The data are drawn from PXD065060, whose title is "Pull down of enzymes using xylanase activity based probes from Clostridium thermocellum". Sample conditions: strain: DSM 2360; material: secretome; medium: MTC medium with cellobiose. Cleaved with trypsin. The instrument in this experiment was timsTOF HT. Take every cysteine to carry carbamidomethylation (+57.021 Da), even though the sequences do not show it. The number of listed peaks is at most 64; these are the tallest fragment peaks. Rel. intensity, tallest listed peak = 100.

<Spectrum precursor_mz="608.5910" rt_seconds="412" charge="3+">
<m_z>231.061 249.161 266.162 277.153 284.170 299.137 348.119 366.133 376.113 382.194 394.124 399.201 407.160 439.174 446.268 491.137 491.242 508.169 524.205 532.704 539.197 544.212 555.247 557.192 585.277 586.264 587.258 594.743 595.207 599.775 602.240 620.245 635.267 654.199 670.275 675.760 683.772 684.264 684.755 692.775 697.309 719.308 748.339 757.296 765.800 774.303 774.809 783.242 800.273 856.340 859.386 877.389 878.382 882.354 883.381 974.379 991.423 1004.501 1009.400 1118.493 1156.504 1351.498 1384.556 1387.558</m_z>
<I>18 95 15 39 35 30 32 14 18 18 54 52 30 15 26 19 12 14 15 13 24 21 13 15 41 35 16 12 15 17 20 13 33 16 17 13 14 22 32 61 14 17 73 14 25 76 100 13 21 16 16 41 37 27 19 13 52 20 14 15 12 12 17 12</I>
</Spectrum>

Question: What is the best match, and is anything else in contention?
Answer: LYYN(deam)DYNEYWDHK (0.99)

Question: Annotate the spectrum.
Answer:
231.061,int N(deam)D
249.161,a2
266.162,y2-H2O
277.153,b2
284.170,y2
394.124,int YN(deam)D
399.201,y3
439.174,int WDH
508.169,int N(deam)DYN
555.247,b4
557.192,int YYN(deam)D
585.277,y4
635.267,y9²⁺
670.275,b5
683.772,y10-H2O²⁺
684.264,y10-NH3²⁺
692.775,y10²⁺
748.339,y5
765.800,y11-NH3²⁺
774.303,y11²⁺
774.809,y11²⁺+i
859.386,y6-H2O
877.389,y6
991.423,y7
1384.556,y10

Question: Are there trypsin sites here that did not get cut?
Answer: It has none.